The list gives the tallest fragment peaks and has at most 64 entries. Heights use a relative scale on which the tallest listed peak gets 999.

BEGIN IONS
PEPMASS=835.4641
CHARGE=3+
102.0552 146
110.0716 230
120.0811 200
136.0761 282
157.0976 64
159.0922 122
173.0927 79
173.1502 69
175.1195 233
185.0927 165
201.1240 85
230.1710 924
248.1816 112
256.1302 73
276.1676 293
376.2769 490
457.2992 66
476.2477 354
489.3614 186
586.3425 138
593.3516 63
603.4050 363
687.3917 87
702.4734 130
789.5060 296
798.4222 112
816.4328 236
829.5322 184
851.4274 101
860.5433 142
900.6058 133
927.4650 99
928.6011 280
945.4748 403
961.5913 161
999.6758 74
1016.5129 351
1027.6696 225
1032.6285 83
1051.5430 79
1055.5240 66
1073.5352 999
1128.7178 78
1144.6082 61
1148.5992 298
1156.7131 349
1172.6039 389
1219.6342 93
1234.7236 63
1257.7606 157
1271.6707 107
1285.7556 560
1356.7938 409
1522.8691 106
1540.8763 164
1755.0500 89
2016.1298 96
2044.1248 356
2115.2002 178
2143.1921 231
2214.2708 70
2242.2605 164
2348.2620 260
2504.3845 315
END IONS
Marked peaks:
imm. E	102.0552
imm. F	120.0811
y1	175.1195
tag ion	230.1710
internal APS	256.1302
y2	276.1676
y4	476.2477
b3	829.5322
y7	851.4274
a4	900.6058
b4	928.6011
a5	999.6758
b5	1027.6696
y9	1051.5430
a6	1128.7178
y10	1148.5992
b6	1156.7131
y11	1219.6342
a7	1257.7606
b7	1285.7556
b8	1356.7938
b10-H2O	1522.8691
b10	1540.8763
precursor	2504.3845
Rank 1: (tmt)-NQK(tmt)VVEEAPSIFLDAETR
Reliability: 0.99
Next best: nothing close
Mods: a TMT 6/10/11-plex tag on the N-terminus and a TMT 6/10/11-plex tag on K3
Mass error: +0.7 ppm
Matched intensity: 43%
Backbone bonds with an ion: 12 of 17
Source protein: Propionyl-CoA carboxylase alpha chain, mitochondrial (PCCA, P05165)
Position in protein: 296-313
Observed mass: 2503.370 Da
Stretches of unproven order: N1-K3, F12-D14, A15-E16

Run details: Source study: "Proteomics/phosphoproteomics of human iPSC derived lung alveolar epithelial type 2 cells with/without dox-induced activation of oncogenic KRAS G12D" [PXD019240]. Species of origin: Homo sapiens. Conditions of this sample: strain: iPSC line with NKX2-1 GFP and SFTPC tdTomato reporters; material: iPSC-derived alveolar epithelial type 2 cells; genotype: doxycycline-inducible KRAS G12D in AAVS1; extract: whole proteome; tmt mix: doxycycline vs vehicle. The protein sample was treated with trypsin for digestion. Spectrometer: Q Exactive HF-X. Fragments with a clear isotope pattern were recalculated as singly charged ions.